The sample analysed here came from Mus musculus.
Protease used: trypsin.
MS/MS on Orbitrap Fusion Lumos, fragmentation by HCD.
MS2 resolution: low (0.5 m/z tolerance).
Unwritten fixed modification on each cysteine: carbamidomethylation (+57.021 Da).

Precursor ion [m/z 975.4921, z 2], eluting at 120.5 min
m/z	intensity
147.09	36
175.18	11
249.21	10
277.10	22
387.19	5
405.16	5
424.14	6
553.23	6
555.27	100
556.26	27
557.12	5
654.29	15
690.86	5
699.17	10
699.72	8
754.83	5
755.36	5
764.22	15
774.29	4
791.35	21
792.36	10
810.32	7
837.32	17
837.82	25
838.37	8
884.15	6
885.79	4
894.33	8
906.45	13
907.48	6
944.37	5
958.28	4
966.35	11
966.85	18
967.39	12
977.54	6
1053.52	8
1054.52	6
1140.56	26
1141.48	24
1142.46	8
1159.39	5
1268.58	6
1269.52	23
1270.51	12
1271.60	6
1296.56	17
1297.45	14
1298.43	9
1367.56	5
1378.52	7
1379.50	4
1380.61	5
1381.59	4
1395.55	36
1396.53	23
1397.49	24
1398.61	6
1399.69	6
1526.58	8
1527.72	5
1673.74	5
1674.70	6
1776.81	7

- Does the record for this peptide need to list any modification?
  Negative.

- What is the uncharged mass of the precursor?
  Take the m/z, subtract 1.00728, multiply what remains by 2, and you get 1948.970 Da.

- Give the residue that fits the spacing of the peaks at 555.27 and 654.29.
  The residue mass of valine (V) is 99.07, which matches the gap of 99.02.

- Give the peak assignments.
  175.18 = y1 +R; 387.19 = y3 +LV; 555.27 = y5 +PA; 654.29 = y6 +V; 791.35 = y7 +H; 906.45 = y8 +D; 1053.52 = y9 +F; 1140.56 = y10 +S; 1269.52 = y11 +E; 1397.49 = y12 +Q; 699.17 = y12++; 1526.58 = y13 +E; 764.22 = y13++; 1673.74 = y14 +F; 837.82 = y14++; 894.33 = y15++ +L; 277.10 = b2 +YL; 424.14 = b3 +F; 553.23 = b4 +E; 810.32 = b6 +QE; 1159.39 = b9 +SFD; 1296.56 = b10 +H; 1395.55 = b11 +V; 774.29 = y7-NH3; 1380.61 = y12-NH3; 754.83 = y13-H2O++; 1378.52 = b11-NH3; 249.21 = a2; 1268.58 = a10; 1367.56 = a11; 966.35 = precursor-H2O++; 967.39 = precursor-NH3++; 556.26 = y5 isotope; 907.48 = y8 isotope; 1054.52 = y9 isotope; 1270.51 = y11 isotope; 1297.45 = b10 isotope; 1381.59 = y12-NH3 isotope; 1396.53 = b11 isotope; 1398.61 = y12 isotope; 1527.72 = y13 isotope; 1674.70 = y14 isotope

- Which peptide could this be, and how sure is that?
  YLFEQESFDHVPALVR
Certainty: very high, 99%

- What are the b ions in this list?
  b2, b3, b4, b6, b9, b10 and b11.